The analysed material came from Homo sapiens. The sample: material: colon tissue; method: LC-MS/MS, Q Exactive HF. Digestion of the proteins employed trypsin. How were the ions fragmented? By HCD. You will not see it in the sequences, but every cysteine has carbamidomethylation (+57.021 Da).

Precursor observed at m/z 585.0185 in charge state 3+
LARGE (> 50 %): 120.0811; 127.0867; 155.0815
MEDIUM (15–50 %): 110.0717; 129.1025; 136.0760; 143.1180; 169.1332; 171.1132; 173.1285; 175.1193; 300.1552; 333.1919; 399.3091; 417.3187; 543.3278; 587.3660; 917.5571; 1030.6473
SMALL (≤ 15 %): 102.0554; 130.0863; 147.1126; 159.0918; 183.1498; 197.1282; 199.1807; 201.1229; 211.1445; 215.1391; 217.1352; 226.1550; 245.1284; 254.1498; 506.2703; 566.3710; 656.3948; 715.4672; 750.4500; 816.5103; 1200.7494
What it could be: {"GPVGLEGLLTTKWLLR": 0.99}
Mods: none
Theoretical neutral mass: 1752.0298 Da
Precursor error: +2.2 ppm
Explained intensity: 60%
Backbone bonds with an ion: 9 of 15
Source protein: Delta-1-pyrroline-5-carboxylate synthase (ALDH18A1, P54886)
Position in protein: 750-765
Organism: Homo sapiens
Residues whose order the peaks leave open: G1-P2, G4-E6, G7-L8, W13-L15
Assigned peaks: {"y1 +R": 175.12, "y4 +WLL": 587.37, "y5 +K": 715.47, "y6 +T": 816.51, "y7 +T": 917.56, "y8 +L": 1030.65, "y10 +GL": 1200.75, "y13²⁺ +GLE": 750.45, "b2 +GP": 155.08, "b3 +V": 254.15, "y11-H2O²⁺": 656.39, "a2": 127.09, "a3": 226.16, "int(GL-CO)": 143.12, "int(PV-CO)": 169.13, "int(GL)": 171.11, "int(PV)": 197.13, "int(LT)": 215.14, "int(GLE)": 300.16, "imm(E)": 102.06, "imm(W)": 159.09}